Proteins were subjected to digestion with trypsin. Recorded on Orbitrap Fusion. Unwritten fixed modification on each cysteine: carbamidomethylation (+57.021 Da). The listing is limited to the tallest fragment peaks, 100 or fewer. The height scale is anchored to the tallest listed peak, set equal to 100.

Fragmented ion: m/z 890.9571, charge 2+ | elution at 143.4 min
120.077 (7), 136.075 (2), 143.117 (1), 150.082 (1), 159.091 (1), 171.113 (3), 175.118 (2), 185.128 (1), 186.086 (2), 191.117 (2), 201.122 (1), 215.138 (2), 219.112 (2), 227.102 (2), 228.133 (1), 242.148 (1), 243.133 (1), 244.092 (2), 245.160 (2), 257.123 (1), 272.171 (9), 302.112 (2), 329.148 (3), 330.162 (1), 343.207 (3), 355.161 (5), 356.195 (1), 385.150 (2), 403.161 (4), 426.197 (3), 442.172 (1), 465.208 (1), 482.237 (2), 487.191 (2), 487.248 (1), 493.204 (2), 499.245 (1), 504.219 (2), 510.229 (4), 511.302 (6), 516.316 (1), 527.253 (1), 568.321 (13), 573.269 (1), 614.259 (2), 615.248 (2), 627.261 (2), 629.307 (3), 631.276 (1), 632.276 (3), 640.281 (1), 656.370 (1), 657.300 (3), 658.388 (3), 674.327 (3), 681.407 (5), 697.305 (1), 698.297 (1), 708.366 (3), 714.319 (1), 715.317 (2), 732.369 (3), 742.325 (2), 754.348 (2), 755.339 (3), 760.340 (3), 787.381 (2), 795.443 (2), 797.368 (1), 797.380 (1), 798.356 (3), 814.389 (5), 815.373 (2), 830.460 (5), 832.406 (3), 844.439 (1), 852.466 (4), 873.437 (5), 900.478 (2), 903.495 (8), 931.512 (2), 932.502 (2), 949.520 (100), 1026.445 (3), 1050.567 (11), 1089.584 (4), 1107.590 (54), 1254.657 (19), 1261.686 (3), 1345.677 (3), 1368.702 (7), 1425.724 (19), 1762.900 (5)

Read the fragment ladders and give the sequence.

At charge 2+, a precursor m/z of 890.9571 gives a neutral mass of 1779.900 Da.

We read the y series from the C-terminus, starting from water plus a proton (19.018):
y1 175.118: +156.100 = R
y2 272.171: +97.053 = P
y3 343.207: +71.036 = A
y5 511.302: +168.095 = a gap that could be A + P
y6 568.321: +57.019 = G
y7 681.407: +113.086 = L/I
y8 795.443: +114.036 = N
y9 852.466: +57.023 = G
y10 949.520: +97.054 = P
y11 1050.567: +101.047 = T
y12 1107.590: +57.023 = G
y13 1254.657: +147.067 = F
y14 1368.702: +114.045 = N
y15 1425.724: +57.022 = G
From the end of the y ladder to the whole peptide (MH+): 355.18 = residues not identified by this step

The b-ion series, read from the N-terminus, with a start of 1.007 (one proton):
b2 171.113: +170.106 = a gap that could be A + V, or G + L/I
b3 228.133: +57.020 = G
b4 356.195: +128.062 = Q
b6 527.253: +171.058 = a gap that could be G + N
b7 674.327: +147.074 = F
b9 832.406: +158.079 = a gap that could be A + S, or G + T

These steps get as far as <gap 170.106>GQGNFGTPGNLG<gap 168.095>APR, leaving the gaps open. Read L as L or I.

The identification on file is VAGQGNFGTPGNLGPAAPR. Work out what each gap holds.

VA accounts for the 170.106 gap (calc. 170.106).
PA accounts for the 168.095 gap (calc. 168.090).
The peptide's calculated mass is 1779.902 Da.

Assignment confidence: high
Identified fragments:
a2	143.12
b2	171.11
y1	175.12
internal-GQ	186.09
b3	228.13
internal-AGQ	257.12
y2	272.17
y3	343.21
b4	356.20
b6-17	510.23
y5	511.30
b6	527.25
y6	568.32
b7-17	657.30
b7	674.33
y7	681.41
b8-17	714.32
y8	795.44
y17-17(2+)	797.38
b9-18	814.39
b9-17	815.37
b9	832.41
y9	852.47
y10-17	932.50
y10	949.52
y11	1050.57
y12-18	1089.58
y12	1107.59
y13	1254.66
y14	1368.70
y15	1425.72